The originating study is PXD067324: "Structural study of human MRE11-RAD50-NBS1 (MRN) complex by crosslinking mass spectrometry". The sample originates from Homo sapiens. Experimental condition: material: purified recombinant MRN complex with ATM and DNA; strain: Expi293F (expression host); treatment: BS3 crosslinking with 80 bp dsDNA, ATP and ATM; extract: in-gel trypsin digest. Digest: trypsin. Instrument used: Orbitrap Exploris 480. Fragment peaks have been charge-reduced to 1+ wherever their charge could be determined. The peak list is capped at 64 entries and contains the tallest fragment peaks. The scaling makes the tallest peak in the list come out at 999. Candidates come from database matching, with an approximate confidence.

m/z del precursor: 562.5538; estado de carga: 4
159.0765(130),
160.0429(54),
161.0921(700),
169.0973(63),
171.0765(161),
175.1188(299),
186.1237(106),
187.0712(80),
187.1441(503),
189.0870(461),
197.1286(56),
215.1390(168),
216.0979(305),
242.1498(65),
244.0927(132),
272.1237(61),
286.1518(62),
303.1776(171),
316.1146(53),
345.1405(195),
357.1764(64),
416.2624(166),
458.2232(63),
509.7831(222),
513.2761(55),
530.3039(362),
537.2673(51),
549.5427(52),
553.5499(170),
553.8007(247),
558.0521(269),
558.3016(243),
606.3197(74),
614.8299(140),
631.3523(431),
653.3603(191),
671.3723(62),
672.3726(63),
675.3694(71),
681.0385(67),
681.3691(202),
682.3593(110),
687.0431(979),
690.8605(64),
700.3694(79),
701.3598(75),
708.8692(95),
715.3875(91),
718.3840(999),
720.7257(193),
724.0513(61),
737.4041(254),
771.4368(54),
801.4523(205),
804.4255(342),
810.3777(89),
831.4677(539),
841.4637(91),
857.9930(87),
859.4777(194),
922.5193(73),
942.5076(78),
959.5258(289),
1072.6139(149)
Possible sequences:
1. STTNELKSEK[+57.0215]LQISTNLQR, 60%
2. STTNELKSE[+57.0215]KLQISTNLQR, 10%
Same sequence; the site is what is uncertain.
Neutral mass: 2246.186 Da
Peak identities for the first candidate: a2+ = 161.0921 | b2-H2O+ = 171.0765 | y1+ = 175.1188 | b2+ = 189.0870 | int(TN) = 216.0979 | int(LQ) = 242.1498 | int(NE) = 244.0927 | b3-H2O+ = 272.1237 | y2-NH3+ = 286.1518 | y2+ = 303.1776 | int(TNE) = 345.1405 | int(NEL) = 357.1764 | y3+ = 416.2624 | int(TNEL) = 458.2232 | y4-NH3+ = 513.2761 | y4+ = 530.3039 | parent-H2O++++ = 558.0521 | parent-NH3++++ = 558.3016 | y5+ = 631.3523 | y16+++ = 653.3603 | y17+++ = 687.0431 | y6-H2O+ = 700.3694 | y6-NH3+ = 701.3598 | b12++ = 708.8692 | y6+ = 718.3840 | y18+++ = 720.7257 | y12++ = 737.4041 | y13++ = 801.4523 | y7+ = 831.4677 | y14++ = 857.9930 | y15++ = 922.5193 | y8-NH3+ = 942.5076 | y8+ = 959.5258 | y9+ = 1072.6139